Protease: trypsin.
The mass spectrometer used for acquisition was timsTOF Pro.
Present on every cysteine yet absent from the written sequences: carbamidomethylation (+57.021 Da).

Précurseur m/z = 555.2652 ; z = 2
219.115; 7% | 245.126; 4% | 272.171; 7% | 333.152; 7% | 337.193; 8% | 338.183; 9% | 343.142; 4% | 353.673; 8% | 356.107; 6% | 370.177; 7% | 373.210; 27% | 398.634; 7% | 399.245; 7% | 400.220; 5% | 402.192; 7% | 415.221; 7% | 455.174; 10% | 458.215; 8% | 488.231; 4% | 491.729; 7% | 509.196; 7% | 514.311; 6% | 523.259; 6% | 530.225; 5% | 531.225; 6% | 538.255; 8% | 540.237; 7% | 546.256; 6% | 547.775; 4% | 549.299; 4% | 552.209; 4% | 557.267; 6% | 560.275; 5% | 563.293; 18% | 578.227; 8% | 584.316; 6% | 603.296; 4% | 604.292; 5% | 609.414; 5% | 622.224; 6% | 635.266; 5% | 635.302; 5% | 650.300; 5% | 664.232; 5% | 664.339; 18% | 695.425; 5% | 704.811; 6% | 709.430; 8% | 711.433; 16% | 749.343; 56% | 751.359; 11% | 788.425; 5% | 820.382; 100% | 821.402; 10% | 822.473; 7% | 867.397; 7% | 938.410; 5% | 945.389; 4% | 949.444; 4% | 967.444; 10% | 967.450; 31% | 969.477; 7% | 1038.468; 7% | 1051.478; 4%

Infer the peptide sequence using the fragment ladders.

A precursor at m/z 555.2652 with charge 2+ means a neutral mass of 1108.516 Da.

y ions: C-terminus first, starting mass water plus a proton (19.018):
y? 373.210: +354.192 = an unread stretch
y? 488.231: +115.021 = D
y? 635.302: +147.071 = F
y? 749.343: +114.041 = N
y? 820.382: +71.039 = A
y? 967.450: +147.068 = F
The last y ion falls 142.07 short of MH+, which corresponds to possibly A + A

The steps fix (142.07 Da)FANFD(354.192 Da), where a mass stands for residues that they leave open.

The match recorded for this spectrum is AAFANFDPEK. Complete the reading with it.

AA accounts for the 142.07 gap (calc. 142.074).
PEK accounts for the 354.192 gap (calc. 354.190).
Its calculated mass is 1108.519 Da, and the precursor gives 1108.516.

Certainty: 0.99
Marked peaks:
- y3 +PEK, 373.210
- y4 +D, 488.231
- y5 +F, 635.302
- y6 +N, 749.343
- y7 +A, 820.382
- y8 +F, 967.450
- y8-H2O, 949.444
- b6-H2O, 604.292
- p-H2O 2+, 546.256
- int. FAN, 333.152